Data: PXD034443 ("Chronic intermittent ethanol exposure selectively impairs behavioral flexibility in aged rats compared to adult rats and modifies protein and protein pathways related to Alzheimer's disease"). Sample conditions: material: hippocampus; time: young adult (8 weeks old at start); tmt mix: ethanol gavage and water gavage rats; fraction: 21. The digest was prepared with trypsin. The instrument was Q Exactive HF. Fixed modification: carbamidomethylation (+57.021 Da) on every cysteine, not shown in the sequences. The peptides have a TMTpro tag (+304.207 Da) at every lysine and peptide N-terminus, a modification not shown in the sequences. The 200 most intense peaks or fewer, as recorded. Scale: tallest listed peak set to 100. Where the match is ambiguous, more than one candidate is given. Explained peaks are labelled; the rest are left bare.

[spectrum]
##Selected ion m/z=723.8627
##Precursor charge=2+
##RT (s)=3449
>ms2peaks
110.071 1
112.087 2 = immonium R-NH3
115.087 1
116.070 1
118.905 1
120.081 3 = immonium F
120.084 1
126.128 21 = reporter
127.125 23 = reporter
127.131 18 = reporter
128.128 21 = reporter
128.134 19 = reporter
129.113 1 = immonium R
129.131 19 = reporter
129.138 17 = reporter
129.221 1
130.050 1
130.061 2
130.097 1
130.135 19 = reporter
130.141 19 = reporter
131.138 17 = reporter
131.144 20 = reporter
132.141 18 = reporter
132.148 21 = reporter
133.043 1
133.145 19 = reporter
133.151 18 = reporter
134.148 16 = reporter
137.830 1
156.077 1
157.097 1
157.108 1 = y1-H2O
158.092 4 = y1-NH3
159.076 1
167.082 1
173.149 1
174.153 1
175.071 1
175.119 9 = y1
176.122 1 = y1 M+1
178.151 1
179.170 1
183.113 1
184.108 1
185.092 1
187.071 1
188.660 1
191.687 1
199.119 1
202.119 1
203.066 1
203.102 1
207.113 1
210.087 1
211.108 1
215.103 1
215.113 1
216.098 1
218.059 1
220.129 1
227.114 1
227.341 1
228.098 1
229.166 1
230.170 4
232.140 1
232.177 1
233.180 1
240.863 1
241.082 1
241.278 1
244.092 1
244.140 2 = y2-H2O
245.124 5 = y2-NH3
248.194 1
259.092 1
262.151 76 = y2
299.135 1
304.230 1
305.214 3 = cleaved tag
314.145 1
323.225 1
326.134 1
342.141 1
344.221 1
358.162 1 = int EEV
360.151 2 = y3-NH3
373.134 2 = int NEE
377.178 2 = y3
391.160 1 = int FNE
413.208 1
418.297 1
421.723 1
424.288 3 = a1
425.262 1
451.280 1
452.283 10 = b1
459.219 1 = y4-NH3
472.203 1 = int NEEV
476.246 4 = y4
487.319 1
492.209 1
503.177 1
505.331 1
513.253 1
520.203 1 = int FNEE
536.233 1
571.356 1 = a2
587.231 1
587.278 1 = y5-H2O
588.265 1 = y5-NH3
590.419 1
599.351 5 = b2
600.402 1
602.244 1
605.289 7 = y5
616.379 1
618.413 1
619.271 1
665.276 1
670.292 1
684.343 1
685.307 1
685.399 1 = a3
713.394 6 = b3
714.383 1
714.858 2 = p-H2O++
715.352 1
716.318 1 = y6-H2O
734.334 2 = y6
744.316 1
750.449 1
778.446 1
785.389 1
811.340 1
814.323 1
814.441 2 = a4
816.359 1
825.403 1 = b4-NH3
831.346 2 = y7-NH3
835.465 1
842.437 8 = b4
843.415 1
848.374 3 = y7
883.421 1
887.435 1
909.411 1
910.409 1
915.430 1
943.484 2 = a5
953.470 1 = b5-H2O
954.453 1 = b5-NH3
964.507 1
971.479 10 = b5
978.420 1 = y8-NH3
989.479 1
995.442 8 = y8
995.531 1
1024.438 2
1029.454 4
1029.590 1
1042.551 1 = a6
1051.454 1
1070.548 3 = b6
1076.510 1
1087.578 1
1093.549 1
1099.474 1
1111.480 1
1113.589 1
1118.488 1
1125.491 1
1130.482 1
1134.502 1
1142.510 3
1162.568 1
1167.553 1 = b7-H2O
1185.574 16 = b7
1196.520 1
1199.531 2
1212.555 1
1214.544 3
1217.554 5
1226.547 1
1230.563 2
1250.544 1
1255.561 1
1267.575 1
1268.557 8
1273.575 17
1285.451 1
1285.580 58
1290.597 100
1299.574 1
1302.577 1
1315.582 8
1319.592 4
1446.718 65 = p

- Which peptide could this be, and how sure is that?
  FFNEEVDSR
Posterior probability: 99%
Not ruled out: nothing close
Further peaks fit a co-eluting peptide: LSLCGEESFGTGSDHIR (3+, m/z 723.69): 425.262 is y3; 505.331 is b2; 618.413 is b3; 684.343 is y6; 778.446 is b4; 785.389 is y7; 835.465 is b5; 964.507 is b6; 989.479 is y9; 1076.510 is y10; 1093.549 is b7